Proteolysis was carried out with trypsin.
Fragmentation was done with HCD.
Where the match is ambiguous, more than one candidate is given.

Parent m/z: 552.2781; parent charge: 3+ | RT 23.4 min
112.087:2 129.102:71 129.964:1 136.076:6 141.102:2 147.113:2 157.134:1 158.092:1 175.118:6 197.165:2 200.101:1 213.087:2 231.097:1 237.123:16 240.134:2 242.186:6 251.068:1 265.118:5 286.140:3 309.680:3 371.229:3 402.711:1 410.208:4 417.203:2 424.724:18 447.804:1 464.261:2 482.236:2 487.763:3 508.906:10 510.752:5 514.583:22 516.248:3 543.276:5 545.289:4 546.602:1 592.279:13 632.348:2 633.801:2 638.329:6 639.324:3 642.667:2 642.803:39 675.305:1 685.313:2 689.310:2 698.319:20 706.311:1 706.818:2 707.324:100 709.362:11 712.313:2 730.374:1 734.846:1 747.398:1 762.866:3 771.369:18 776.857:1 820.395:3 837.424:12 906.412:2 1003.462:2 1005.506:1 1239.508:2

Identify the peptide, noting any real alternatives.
{"IKETYGDTEAICRR": 0.99}

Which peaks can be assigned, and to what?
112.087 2 Imm-R-NH3
129.102 71 n/a
129.964 1 n/a
136.076 6 Imm-Y
141.102 2 n/a
147.113 2 n/a
157.134 1 n/a
158.092 1 y1-NH3
175.118 6 y1
197.165 2 n/a
200.101 1 n/a
213.087 2 int. ET-H2O
231.097 1 int. ET
237.123 16 int. TY-CO
240.134 2 n/a
242.186 6 b2
251.068 1 n/a
265.118 5 int. TY
286.140 3 n/a
309.680 3 y5++
371.229 3 b3
402.711 1 n/a
410.208 4 n/a
417.203 2 y3-NH3
424.724 18 y7++
447.804 1 n/a
464.261 2 n/a
482.236 2 y8++
487.763 3 n/a
508.906 10 n/a
510.752 5 y9++
514.583 22 y13+++
516.248 3 n/a
543.276 5 n/a
545.289 4 n/a
546.602 1 precursor-NH3+++
592.279 13 y10++
632.348 2 n/a
633.801 2 y11-H2O++
638.329 6 n/a
639.324 3 n/a
642.667 2 n/a
642.803 39 y11++
675.305 1 n/a
685.313 2 n/a
689.310 2 n/a
698.319 20 y12-H2O++
706.311 1 n/a
706.818 2 n/a
707.324 100 y12++
709.362 11 n/a
712.313 2 n/a
730.374 1 y6-NH3
734.846 1 n/a
747.398 1 y6
762.866 3 y13-NH3++
771.369 18 y13++
776.857 1 n/a
820.395 3 n/a
837.424 12 n/a
906.412 2 n/a
1003.462 2 y9-NH3
1005.506 1 n/a
1239.508 2 n/a